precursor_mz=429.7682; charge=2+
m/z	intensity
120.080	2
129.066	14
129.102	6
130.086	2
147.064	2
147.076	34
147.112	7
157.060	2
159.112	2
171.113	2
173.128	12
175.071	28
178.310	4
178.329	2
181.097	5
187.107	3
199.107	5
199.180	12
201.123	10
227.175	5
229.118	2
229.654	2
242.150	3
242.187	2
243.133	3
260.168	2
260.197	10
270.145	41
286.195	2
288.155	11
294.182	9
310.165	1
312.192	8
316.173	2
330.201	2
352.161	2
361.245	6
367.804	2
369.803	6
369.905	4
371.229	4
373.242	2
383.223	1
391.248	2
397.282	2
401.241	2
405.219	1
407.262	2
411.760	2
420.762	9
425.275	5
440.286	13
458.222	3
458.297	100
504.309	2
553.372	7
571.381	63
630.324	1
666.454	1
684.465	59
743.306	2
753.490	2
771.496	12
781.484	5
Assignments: 129.102 y1-H2O; 130.086 y1-NH3; 147.076 a2; 147.112 y1; 157.060 b2-H2O; 171.113 internal PT-CO; 173.128 internal SL-CO; 175.071 b2; 181.097 internal PT-H2O; 199.107 internal PT; 199.180 internal LL-CO; 201.123 internal SL; 227.175 internal LL; 229.654 y4 2+; 242.187 y2-H2O; 260.197 y2; 270.145 b3-H2O; 286.195 y5 2+; 288.155 b3; 294.182 internal LPT-H2O; 312.192 internal LPT; 361.245 y3; 373.242 a4; 401.241 b4; 420.762 p-H2O 2+; 425.275 internal LLPT; 440.286 y4-H2O; 458.297 y4; 553.372 y5-H2O; 571.381 y5; 666.454 y6-H2O; 684.465 y6; 753.490 y7-H2O; 771.496 y7
Likeliest peptide: SSLLPTLK [very strong]
Mods: none
Elemental formula: C39H71N9O12
Theoretical neutral mass: 857.5222 Da
Bond coverage: 7 of 7
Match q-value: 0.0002
Measured neutral mass: 857.522 Da
Stretches of unproven order: none

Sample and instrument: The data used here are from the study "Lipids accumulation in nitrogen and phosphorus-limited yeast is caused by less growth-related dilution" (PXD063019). Organisms in this study: Yarrowia lipolytica and Rhodotorula toruloides. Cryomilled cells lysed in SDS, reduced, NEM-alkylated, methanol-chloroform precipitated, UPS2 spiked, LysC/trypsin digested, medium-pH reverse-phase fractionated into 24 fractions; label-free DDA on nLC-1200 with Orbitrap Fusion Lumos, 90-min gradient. Experimental condition: strain: IFO0880; material: cells; method: label-free data-dependent acquisition, Orbitrap Fusion Lumos. Proteins were digested with trypsin. Precursor fragmentation: HCD.